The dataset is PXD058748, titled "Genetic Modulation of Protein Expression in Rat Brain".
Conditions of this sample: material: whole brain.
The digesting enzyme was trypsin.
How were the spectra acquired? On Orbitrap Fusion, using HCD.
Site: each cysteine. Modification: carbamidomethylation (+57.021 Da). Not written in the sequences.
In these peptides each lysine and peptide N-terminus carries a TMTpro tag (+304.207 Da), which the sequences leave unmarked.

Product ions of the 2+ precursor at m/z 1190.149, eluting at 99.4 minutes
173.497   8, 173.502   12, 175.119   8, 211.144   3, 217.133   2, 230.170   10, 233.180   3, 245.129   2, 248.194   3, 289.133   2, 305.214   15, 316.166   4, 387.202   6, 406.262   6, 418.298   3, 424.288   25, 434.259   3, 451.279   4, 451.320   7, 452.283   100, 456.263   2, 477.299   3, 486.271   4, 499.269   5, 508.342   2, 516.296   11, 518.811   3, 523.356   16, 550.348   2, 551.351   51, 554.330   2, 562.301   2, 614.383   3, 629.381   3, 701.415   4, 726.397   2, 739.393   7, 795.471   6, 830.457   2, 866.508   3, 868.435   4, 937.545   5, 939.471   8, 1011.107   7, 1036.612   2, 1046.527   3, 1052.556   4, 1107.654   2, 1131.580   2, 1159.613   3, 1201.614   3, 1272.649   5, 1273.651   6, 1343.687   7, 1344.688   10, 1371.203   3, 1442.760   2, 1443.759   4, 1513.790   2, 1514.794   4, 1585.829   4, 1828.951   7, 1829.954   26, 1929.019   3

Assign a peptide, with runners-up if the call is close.
FVPFAAVAAANCINIPLMR
Confidence: 0.99

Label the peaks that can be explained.
452.283 b1+, 551.351 b2+, 424.288 a1+, 523.356 a2+, 305.214 cleaved tag, 516.296 y4+, 1344.688 y12+ M+1, 175.119 y1+, 1828.951 y17+, 1343.687 y12+, 795.471 b4+, 1273.651 y11+ M+1, 387.202 PFAA internal, 1272.649 y11+, 499.269 y4-NH3+, 937.545 b6+, 486.271 PFAAV internal, 316.166 PFA internal, 1514.794 y14+ M+1, 866.508 b5+, 629.381 y5+, 211.144 IP internal, 1201.614 y10+, 217.133 PF-CO internal, 1513.790 y14+, 726.397 y6-NH3+, 289.133 y2-NH3+, 1036.612 b7+, 245.129 PF internal, 1442.760 y13+, 1107.654 b8+

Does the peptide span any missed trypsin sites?
It has none.

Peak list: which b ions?
b1, b2, b4, b5, b6, b7 and b8.

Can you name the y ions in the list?
y1, y4, y5, y10, y11, y12, y13, y14 and y17.

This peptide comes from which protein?
Sideroflexin-1 (Sfxn1, Q63965), residues 179 to 197; the same sequence is also encoded elsewhere (other genes: 1).